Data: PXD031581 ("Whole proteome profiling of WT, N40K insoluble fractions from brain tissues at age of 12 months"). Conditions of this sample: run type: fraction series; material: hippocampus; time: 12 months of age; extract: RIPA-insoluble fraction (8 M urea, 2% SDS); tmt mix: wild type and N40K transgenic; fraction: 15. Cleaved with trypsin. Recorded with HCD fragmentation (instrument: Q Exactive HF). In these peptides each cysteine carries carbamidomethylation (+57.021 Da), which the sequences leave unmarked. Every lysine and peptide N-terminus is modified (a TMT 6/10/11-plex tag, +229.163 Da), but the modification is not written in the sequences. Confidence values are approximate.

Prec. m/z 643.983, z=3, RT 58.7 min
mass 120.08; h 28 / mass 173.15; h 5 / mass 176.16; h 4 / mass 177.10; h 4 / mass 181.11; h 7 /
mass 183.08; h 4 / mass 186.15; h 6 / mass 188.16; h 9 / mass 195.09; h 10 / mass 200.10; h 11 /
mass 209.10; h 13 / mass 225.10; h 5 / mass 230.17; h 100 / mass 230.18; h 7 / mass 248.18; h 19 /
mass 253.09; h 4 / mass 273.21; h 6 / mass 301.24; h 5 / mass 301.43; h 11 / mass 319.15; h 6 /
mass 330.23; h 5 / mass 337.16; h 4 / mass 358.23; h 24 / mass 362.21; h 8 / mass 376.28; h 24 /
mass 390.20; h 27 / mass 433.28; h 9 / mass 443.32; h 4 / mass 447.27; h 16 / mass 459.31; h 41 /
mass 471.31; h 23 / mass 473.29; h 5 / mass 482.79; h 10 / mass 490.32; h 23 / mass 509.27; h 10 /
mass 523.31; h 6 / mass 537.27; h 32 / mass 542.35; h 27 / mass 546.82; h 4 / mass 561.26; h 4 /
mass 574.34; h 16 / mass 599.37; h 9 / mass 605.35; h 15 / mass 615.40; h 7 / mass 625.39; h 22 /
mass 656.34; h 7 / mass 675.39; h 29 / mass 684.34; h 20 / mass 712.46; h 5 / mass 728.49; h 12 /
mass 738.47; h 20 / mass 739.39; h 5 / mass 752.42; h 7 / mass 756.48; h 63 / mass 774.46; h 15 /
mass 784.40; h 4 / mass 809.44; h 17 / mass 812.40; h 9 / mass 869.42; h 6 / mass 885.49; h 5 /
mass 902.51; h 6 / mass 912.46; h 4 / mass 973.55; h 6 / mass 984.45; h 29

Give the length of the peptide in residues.
Number of residues: 12.

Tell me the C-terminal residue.
Residue: lysine (K).

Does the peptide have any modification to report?
No modifications to list.

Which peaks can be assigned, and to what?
{"376.28": "y1 +K", "490.32": "y2 +N", "605.35": "y3 +D", "752.42": "y4 +F", "809.44": "y5 +G", "390.20": "b1 +C", "537.27": "b2 +F", "684.34": "b3 +F", "812.40": "b4 +Q", "869.42": "b5 +G", "984.45": "b6 +D", "561.26": "b7²⁺ +H", "473.29": "y2-NH3", "362.21": "a1", "509.27": "a2", "656.34": "a3", "784.40": "a4", "120.08": "immonium F", "230.17": "tag ion"}

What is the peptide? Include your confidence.
CFFQGDHGFDNK
P(correct): 99%

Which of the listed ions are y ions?
y1, y2, y3, y4 and y5.

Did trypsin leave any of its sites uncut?
No, none.

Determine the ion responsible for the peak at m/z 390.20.
m/z 390.20 is due to b1, that is, the first residue (C), charge 1+.